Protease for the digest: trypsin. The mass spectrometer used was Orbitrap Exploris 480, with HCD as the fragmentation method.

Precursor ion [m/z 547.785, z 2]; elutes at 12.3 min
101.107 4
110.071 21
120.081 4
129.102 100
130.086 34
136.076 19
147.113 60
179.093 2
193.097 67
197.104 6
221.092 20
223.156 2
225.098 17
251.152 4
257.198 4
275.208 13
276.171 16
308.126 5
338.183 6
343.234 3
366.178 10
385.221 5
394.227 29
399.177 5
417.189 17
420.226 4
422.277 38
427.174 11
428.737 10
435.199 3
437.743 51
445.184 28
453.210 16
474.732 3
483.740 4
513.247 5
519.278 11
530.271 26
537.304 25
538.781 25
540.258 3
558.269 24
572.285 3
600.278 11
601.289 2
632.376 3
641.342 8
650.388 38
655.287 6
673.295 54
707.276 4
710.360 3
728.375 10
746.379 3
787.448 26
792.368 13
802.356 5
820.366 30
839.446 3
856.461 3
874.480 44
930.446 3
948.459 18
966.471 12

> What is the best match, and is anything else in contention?
GYSHIDFKK
Assignment confidence: 99%

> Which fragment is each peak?
147.113	y1
275.208	y2
422.277	y3
537.304	y4
650.388	y5
787.448	y6
394.227	y6²⁺
874.480	y7
437.743	y7²⁺
519.278	y8²⁺
221.092	b2
308.126	b3
445.184	b4
558.269	b5
673.295	b6
820.366	b7
948.459	b8
474.732	b8²⁺
129.102	y1-H2O
130.086	y1-NH3
257.198	y2-H2O
632.376	y5-H2O
385.221	y6-H2O²⁺
428.737	y7-H2O²⁺
427.174	b4-H2O
540.258	b5-H2O
655.287	b6-H2O
802.356	b7-H2O
930.446	b8-H2O
193.097	a2
417.189	a4
530.271	a5
792.368	a7
538.781	precursor-H2O²⁺
197.104	internal-SH-CO
223.156	internal-HI-CO
225.098	internal-SH
251.152	internal-HI
276.171	internal-FK
338.183	internal-SHI
366.178	internal-HID
453.210	internal-SHID
513.247	internal-HIDF
101.107	immonium K
110.071	immonium H
120.081	immonium F
136.076	immonium Y